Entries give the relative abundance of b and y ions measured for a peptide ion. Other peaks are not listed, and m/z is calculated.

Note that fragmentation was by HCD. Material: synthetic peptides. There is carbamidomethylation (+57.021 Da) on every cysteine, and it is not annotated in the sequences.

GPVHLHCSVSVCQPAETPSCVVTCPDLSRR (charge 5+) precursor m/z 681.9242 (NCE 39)
m/z 155.08 (41) = b2+, m/z 175.12 (100) = y1+, m/z 254.15 (12) = b3+, m/z 401.19 (15) = b7++, m/z 444.71 (24) = b8++, m/z 445.21 (16) = b12+++, m/z 494.25 (22) = b9++, m/z 502.75 (12) = y8++,
m/z 504.29 (11) = b5+, m/z 531.34 (25) = y4+, m/z 537.76 (40) = b10++, m/z 552.28 (23) = y9++, m/z 587.30 (20) = b11++, m/z 601.82 (13) = y10++, m/z 641.35 (21) = b6+, m/z 667.31 (18) = b12++,
m/z 681.83 (54) = y11++, m/z 725.35 (27) = y12++, m/z 773.88 (75) = y13++, m/z 801.37 (11) = b22+++, m/z 801.38 (11) = b7+, m/z 815.38 (14) = b15++, m/z 888.92 (16) = y15++, m/z 924.44 (17) = y16++,
m/z 987.48 (28) = b9+, m/z 1074.51 (12) = b10+

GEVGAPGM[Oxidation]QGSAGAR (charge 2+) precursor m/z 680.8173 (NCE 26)
m/z 187.07 (9) = b2+, m/z 286.14 (5) = b3+, m/z 303.18 (2) = y3+, m/z 343.16 (6) = b4+, m/z 414.20 (22) = b5+, m/z 474.22 (100) = y10++, m/z 509.74 (12) = y11++, m/z 518.27 (5) = y6+,
m/z 538.25 (10) = y12++, m/z 587.79 (13) = y13++, m/z 646.33 (3) = y7+, m/z 793.36 (2) = y8+, m/z 850.38 (5) = y9+, m/z 947.44 (95) = y10+, m/z 1018.47 (4) = y11+, m/z 1075.49 (12) = y12+

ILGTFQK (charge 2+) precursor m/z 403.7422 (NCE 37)
m/z 147.11 (51) = y1+, m/z 227.18 (29) = b2+, m/z 275.17 (98) = y2+, m/z 284.20 (3) = b3+, m/z 422.24 (83) = y3+, m/z 523.29 (23) = y4+, m/z 580.31 (100) = y5+, m/z 693.39 (41) = y6+

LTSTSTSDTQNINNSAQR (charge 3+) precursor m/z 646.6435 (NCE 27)
m/z 175.12 (14) = y1+, m/z 215.14 (18) = b2+, m/z 461.25 (19) = y4+, m/z 575.29 (32) = y5+, m/z 689.33 (100) = y6+, m/z 802.42 (20) = y7+, m/z 916.46 (25) = y8+, m/z 1136.51 (20) = b11+

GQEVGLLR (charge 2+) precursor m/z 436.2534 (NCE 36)
m/z 175.12 (50) = y1+, m/z 186.09 (57) = b2+, m/z 288.20 (18) = y2+, m/z 315.13 (13) = b3+, m/z 401.29 (8) = y3+, m/z 458.31 (100) = y4+, m/z 557.38 (71) = y5+, m/z 686.42 (78) = y6+

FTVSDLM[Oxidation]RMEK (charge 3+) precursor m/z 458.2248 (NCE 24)
m/z 147.11 (8) = y1+, m/z 249.12 (17) = b2+, m/z 412.21 (5) = y6++, m/z 469.73 (3) = y7++, m/z 513.24 (36) = y8++, m/z 562.78 (100) = y9++, m/z 613.30 (60) = y10++, m/z 710.33 (2) = y5+,
m/z 823.42 (2) = y6+, m/z 1025.48 (4) = y8+

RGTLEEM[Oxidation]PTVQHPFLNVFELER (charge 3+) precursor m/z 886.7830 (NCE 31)
m/z 158.09 (1) = b3++, m/z 175.12 (17) = y1+, m/z 304.16 (2) = y2+, m/z 417.19 (7) = b7++, m/z 417.25 (8) = y3+, m/z 428.26 (2) = b4+, m/z 516.24 (11) = b9++, m/z 546.29 (5) = y4+,
m/z 557.30 (10) = b5+, m/z 565.78 (2) = b10++, m/z 632.34 (21) = y10++, m/z 686.35 (12) = b6+, m/z 693.36 (14) = y5+, m/z 698.34 (17) = b12++, m/z 700.87 (14) = y11++, m/z 746.86 (2) = b13++,
m/z 792.43 (8) = y6+, m/z 820.40 (3) = b14++, m/z 833.38 (22) = b7+, m/z 906.47 (17) = y7+, m/z 913.48 (5) = y15++, m/z 1019.55 (16) = y8+, m/z 1031.48 (6) = b9+, m/z 1057.03 (3) = b18++,
m/z 1130.55 (10) = b10+, m/z 1166.62 (23) = y9+, m/z 1242.61 (3) = b21++, m/z 1258.61 (28) = b11+, m/z 1263.67 (100) = y10+, m/z 1395.67 (6) = b12+, m/z 1400.73 (11) = y11+, m/z 1528.79 (3) = y12+

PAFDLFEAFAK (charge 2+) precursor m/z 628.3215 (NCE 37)
m/z 147.11 (26) = y1+, m/z 169.10 (100) = b2+, m/z 218.15 (30) = y2+, m/z 316.17 (12) = b3+, m/z 365.22 (35) = y3+, m/z 431.19 (34) = b4+, m/z 436.26 (38) = y4+, m/z 544.28 (9) = b5+,
m/z 565.30 (17) = y5+, m/z 691.34 (5) = b6+, m/z 712.37 (25) = y6+, m/z 820.39 (6) = b7+, m/z 825.45 (17) = y7+, m/z 891.42 (6) = b8+, m/z 940.48 (22) = y8+, m/z 1087.55 (26) = y9+,
m/z 1158.58 (19) = y10+